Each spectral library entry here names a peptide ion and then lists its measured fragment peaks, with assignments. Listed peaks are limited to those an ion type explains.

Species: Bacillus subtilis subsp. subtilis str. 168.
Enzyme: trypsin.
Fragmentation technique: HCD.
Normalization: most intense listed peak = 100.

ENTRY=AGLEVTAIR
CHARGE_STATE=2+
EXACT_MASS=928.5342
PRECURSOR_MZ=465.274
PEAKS
858.5020: I = 14 = y8
801.4782: I = 7 = y7
688.3947: I = 96 = y6
670.3868: I = 20 = y6-H2O
559.3530: I = 100 = y5
460.2853: I = 70 = y4
443.2607: I = 6 = y4-NH3
442.2751: I = 5 = y4-H2O
371.1906: I = 7 = b4
359.2380: I = 14 = y3
343.1986: I = 3 = a4
342.2093: I = 5 = y3-NH3
300.1537: I = 26 = internal GLE
288.2008: I = 8 = y2
272.1567: I = 8 = internal VTA
271.1747: I = 11 = y2-NH3
254.1490: I = 7 = internal VTA-H2O
242.1485: I = 19 = b3
175.1180: I = 42 = y1
158.0911: I = 6 = y1-NH3
129.0651: I = 9 = b2
112.0866: I = 5 = imm R-NH3
102.0547: I = 43 = imm E
101.0706: I = 7 = a2
//
ID confidence: high, 99%

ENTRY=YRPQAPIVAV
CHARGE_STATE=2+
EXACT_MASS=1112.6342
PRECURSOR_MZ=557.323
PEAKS
996.5604: I = 15 = b9
968.5663: I = 13 = a9
925.5192: I = 45 = b8
897.5258: I = 68 = a8
826.4534: I = 100 = b7
798.4596: I = 71 = a7
713.3727: I = 2 = b6
616.3173: I = 58 = b5
599.2886: I = 5 = b5-NH3
588.3233: I = 18 = a5
545.2805: I = 6 = b4
507.2883: I = 2 = internal PQAPI
413.7298: I = 5 = b7(2+)
357.1883: I = 29 = b6(2+)
348.6760: I = 7 = b6-NH3(2+)
320.1700: I = 12 = b2
310.2107: I = 2 = internal PIV
308.6620: I = 8 = b5(2+)
303.1437: I = 18 = b2-NH3
297.1530: I = 8 = internal PQA
288.1902: I = 2 = y3
282.1815: I = 1 = internal API
189.1225: I = 44 = y2
171.1120: I = 23 = y2-H2O
136.0749: I = 10 = imm Y
118.0858: I = 39 = y1
112.0862: I = 2 = imm R-NH3
101.0705: I = 2 = imm Q
//
ID confidence: high, 99%

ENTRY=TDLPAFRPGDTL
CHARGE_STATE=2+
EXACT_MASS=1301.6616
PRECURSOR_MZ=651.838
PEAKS
1086.5878: I = 5 = y10
1070.5090: I = 2 = b10
973.5034: I = 100 = y9
956.4835: I = 4 = y9-NH3
955.4897: I = 3 = b9
876.4506: I = 35 = y8
858.4390: I = 2 = y8-H2O
805.4149: I = 24 = y7
801.4159: I = 2 = b7
658.3483: I = 9 = y6
641.3255: I = 2 = y6-NH3
640.3434: I = 1 = y6-H2O
502.2479: I = 12 = y5
487.2556: I = 18 = y9(2+)
484.2404: I = 2 = y5-H2O
478.2492: I = 1 = b9(2+)
472.2631: I = 11 = internal PAFR
397.2072: I = 1 = internal DLPA
375.2115: I = 2 = internal AFR
330.1628: I = 4 = b3
316.1648: I = 2 = internal PAF
312.1543: I = 2 = b3-H2O
304.1769: I = 1 = internal FR
270.1067: I = 4 = internal PGD
233.1471: I = 4 = y2
217.0804: I = 46 = b2
215.1375: I = 3 = y2-H2O
211.1436: I = 3 = internal LP
189.0857: I = 16 = a2
183.1479: I = 3 = internal LP-CO
173.0543: I = 2 = internal GD
169.0959: I = 12 = internal PA
155.0807: I = 2 = internal PG
145.0599: I = 2 = internal GD-CO
141.1012: I = 13 = internal PA-CO
132.1010: I = 4 = y1
120.0801: I = 17 = imm F
112.0865: I = 2 = imm R-NH3
//
ID confidence: high, 99%